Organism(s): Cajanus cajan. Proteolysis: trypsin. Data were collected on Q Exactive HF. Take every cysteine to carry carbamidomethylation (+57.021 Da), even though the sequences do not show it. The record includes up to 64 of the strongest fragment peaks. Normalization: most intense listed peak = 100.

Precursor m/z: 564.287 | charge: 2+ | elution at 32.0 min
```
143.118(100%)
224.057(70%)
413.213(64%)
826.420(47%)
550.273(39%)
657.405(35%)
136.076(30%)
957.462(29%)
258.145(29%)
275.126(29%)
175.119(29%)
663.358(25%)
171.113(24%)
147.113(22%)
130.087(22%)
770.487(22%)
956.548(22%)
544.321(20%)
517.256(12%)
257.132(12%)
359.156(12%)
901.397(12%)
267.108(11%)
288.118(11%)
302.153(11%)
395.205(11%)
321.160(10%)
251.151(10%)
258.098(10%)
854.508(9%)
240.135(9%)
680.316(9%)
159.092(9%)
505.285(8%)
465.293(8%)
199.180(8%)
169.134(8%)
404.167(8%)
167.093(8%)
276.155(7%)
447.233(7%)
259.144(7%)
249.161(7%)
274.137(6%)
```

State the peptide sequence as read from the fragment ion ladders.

The precursor appears at m/z 564.287 with charge 2+; its neutral mass is 1126.559 Da.

y series, read from the C-terminus, beginning at water plus a proton (19.018):
y1 147.113: +128.095 = K
y2 276.155: +129.042 = E
y3 413.213: +137.058 = H
y4 550.273: +137.060 = H
y5 663.358: +113.085 = L/I
y6 826.420: +163.062 = Y
y7 957.462: +131.042 = M
Delta mass, final y ion to intact peptide (MH+): 170.10 = maybe A + V, or G + L/I; order not shown

b ions in order from the N-terminus, measured from a proton (1.007):
b2 171.113: +170.106 = maybe A + V, or G + L/I; order not shown
b3 302.153: +131.040 = M

These steps get as far as <gap 170.106>MYLHHEK, leaving the gaps open. L = Leu or Ile.

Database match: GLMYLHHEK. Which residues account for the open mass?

170.106: GL, 170.106 by calculation
Calculated mass 1126.559 Da; observed 1126.559 Da.

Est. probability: 0.99
Fragment annotation: 130.087 is y1-NH3 | 136.076 is immonium Y | 143.118 is a2 | 147.113 is y1 | 171.113 is b2 | 251.151 is internal LH | 258.145 is y2-H2O | 267.108 is internal HE | 275.126 is internal HH | 276.155 is y2 | 302.153 is b3 | 395.205 is y3-H2O | 404.167 is internal HHE | 413.213 is y3 | 517.256 is internal LHHE | 550.273 is y4 | 663.358 is y5 | 826.420 is y6 | 957.462 is y7
Probably mixed in: ATDAIISRPGK (2+, m/z 564.82): 288.118 is b3 | 359.156 is b4 | 544.321 is y5 | 657.405 is y6 | 770.487 is y7 | 956.548 is y9